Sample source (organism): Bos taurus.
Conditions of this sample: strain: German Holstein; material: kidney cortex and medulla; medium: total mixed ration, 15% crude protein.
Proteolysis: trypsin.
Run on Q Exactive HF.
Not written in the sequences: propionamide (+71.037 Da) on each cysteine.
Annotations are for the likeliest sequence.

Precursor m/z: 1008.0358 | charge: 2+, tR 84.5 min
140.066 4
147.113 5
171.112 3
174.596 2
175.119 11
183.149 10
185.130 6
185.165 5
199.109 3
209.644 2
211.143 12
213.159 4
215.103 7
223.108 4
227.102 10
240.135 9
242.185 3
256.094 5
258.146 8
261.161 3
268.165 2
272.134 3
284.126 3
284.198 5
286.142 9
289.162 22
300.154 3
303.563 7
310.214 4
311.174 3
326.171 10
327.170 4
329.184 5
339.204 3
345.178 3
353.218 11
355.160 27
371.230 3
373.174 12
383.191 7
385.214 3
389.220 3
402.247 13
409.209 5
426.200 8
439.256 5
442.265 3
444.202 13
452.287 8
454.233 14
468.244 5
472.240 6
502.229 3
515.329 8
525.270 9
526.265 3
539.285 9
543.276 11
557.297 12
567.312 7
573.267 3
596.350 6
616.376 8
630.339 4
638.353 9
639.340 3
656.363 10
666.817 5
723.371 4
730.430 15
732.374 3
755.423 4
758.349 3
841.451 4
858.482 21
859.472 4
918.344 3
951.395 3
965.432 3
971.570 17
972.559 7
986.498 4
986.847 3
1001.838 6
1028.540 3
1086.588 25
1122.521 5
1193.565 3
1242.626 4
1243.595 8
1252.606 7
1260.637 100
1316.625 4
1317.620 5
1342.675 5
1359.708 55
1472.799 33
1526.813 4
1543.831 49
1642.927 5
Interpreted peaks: y10 1260.637, y11 1359.708, y13 1543.831, y12 1472.799, b4-H2O 355.160, y9 1086.588, y2 289.162, y7 858.482, y8 971.570, y6 730.430, b5-H2O 454.233, y3 402.247, b4 373.174, y1 175.119, b6 543.276, b7 656.363, b7-H2O 638.353, b6-H2O 525.270, b3 286.142, y10-NH3 1243.595, y5 616.376, a3 258.146, y4 515.329, b2 215.103, b5 472.240, int. AL 185.130, y14 1642.927, int. LV-CO 185.165, int. NTL 329.184, int. VAL 284.198, y11-NH3 1342.675, y10-H2O 1242.626, b8 755.423, int. LV 213.159, y13-NH3 1526.813, y7-NH3 841.451, int. VA 171.112, int. SVAL 371.230, a4 345.178, y3-NH3 385.214, y2-NH3 272.134, int. NTLI 442.265, int. NTL-H2O 311.174
Match: VDASVALVCDIQNTLINR (99%)
Mods: only the fixed ones; Calculated monoisotopic mass: 2014.0517 Da; Matched intensity: 66%; Protein match: Short/branched chain specific acyl-CoA dehydrogenase, mitochondrial (ACADSB, Q5EAD4); Position in protein: 131-148; Organism: Bos taurus; Measured neutral mass: 2014.057 Da; Order not shown by the fragments: V1-D2